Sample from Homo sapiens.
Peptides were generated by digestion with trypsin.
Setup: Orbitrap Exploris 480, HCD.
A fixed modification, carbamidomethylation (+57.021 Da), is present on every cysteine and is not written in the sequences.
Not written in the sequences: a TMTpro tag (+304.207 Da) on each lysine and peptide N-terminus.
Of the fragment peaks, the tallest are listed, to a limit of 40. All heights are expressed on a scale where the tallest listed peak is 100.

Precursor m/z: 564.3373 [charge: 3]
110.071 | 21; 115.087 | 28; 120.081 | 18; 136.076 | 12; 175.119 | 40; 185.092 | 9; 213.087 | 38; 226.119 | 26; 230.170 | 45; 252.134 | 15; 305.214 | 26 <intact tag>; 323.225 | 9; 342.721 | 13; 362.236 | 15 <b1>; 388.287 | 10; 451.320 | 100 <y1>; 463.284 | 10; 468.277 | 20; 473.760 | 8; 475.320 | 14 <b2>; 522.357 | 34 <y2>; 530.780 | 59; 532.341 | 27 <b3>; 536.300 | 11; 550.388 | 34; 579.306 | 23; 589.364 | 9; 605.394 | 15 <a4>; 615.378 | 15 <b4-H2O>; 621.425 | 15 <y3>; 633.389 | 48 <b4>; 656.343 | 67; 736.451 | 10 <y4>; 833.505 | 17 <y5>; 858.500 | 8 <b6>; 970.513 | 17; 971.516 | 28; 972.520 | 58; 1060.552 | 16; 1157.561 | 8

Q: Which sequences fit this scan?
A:
  GIGTPQPDVAK - 0.99

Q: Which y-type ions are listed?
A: y1, y2, y3, y4 and y5.